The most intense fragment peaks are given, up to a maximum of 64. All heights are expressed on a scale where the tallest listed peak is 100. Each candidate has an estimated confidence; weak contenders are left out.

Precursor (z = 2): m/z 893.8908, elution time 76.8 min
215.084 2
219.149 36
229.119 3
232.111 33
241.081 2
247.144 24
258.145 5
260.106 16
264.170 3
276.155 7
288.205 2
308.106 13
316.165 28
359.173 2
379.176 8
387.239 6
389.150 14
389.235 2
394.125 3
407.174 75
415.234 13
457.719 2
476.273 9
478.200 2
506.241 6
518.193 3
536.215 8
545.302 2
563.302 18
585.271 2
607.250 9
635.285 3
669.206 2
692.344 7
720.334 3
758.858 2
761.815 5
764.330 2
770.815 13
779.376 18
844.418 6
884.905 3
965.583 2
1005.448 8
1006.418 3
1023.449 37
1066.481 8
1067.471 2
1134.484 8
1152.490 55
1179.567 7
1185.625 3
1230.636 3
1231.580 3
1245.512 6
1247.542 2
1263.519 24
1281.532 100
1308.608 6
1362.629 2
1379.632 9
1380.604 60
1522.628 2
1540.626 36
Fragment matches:
y2: 276.155
y3: 389.235
y4: 476.273
y5: 563.302
y6: 692.344
y7: 779.376
y9: 1023.449
y10: 1152.490
y11: 1281.532
y12: 1380.604
y13: 1540.626
y13 2+: 770.815
b2: 247.144
b3: 407.174
b4: 506.241
b5: 635.285
b6: 764.330
y2-H2O: 258.145
y9-H2O: 1005.448
y9-NH3: 1006.418
y10-H2O: 1134.484
y11-H2O: 1263.519
y13-H2O: 1522.628
y13-H2O 2+: 761.815
a2: 219.149
a3: 379.176
int(VE): 229.119
int(C(+57.02)V-CO): 232.111
int(C(+57.02)V): 260.106
int(FC(+57.02)): 308.106
int(C(+57.02)VE): 389.150
int(C(+57.02)VEE): 518.193
int(FC(+57.02)VE): 536.215
Possible peptides:
1) VFC(+57.02)VEEEDSESSLQ(+0.98)K (prob. 99%)
Mods: carbamidomethylation on C3 and deamidation on Q14 | Chemical formula: C74H115N17O32S | Monoisotopic mass: 1785.7615 Da | Backbone bonds with an ion: 11 of 14 | Protein match: Ribosomal RNA processing protein 1 homolog B (RRP1B, Q14684) | Residues: 384-398 | Organism: Homo sapiens | Residues whose order the peaks leave open: V1-F2, E7-D8, Q14-K15

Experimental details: The sample derives from Homo sapiens. Sample conditions: run type: fraction series; material: cell lysate tryptic digest; method: 2D SCX-RP UHPLC-MS/MS, long gradients; fraction: SCX 10 mM salt step. Proteins were cut into peptides with trypsin. MS2 fragmentation method: HCD.